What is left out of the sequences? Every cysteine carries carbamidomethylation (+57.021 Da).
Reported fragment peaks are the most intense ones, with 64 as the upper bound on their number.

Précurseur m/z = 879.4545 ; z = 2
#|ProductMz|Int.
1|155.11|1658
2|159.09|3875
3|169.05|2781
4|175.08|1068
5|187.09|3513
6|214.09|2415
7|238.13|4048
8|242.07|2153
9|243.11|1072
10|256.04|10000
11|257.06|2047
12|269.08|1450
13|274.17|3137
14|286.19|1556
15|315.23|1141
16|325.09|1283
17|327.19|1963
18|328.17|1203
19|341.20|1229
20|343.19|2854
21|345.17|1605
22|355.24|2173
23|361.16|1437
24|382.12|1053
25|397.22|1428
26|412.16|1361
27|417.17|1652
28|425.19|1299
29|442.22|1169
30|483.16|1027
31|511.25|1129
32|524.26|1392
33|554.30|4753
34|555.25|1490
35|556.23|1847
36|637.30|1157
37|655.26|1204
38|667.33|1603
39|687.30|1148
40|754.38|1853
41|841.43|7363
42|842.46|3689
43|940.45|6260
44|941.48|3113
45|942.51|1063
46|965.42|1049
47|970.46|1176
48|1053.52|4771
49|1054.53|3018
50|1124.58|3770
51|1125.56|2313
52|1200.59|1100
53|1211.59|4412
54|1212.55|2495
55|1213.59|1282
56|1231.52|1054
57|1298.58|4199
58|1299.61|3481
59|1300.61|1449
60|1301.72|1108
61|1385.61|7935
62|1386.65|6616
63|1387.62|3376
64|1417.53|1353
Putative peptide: VSSVSSSALVSSLHMMK[Label:13C(6)15N(2)] [99%]
Modified residues: a heavy SILAC label on K17; Molecular formula: C67[13C]6H128N18[15N]2O25S2; Precursor error: +0.1 ppm; Share of listed intensity explained: 68%; Backbone bonds with an ion: 15 of 16; Protein match: Coatomer subunit gamma-2 (COPG2, Q9UBF2); Position in protein: 152-168; Organism: Homo sapiens; Neutral mass: 1756.894 Da; Order taken from the database: V1-S2
Annotated peaks:
y1	155.11
a2	159.09
b2-H2O	169.05
b2	187.09
b3-H2O	256.04
y2-NH3	269.08
b3	274.17
y2	286.19
a4	345.17
b4-H2O	355.24
y3	417.17
b5-H2O	442.22
y4	554.30
y4 iso1	555.25
y5	667.33
b8-H2O	687.30
y6	754.38
y7	841.43
y7 iso1	842.46
y8	940.45
y8 iso1	941.48
y9	1053.52
y9 iso1	1054.53
y10	1124.58
y10 iso1	1125.56
y11	1211.59
y11 iso1	1212.55
y12	1298.58
y12 iso1	1299.61
y13	1385.61
y13 iso1	1386.65

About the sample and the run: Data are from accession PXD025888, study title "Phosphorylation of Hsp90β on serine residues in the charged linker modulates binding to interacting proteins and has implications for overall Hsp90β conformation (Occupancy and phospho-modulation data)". The biological material was derived from Homo sapiens. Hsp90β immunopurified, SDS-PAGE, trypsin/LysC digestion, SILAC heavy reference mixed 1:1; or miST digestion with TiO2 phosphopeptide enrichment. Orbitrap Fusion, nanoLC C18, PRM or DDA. The instrument was Orbitrap Fusion. Expect fragment mass errors of up to 0.5 m/z.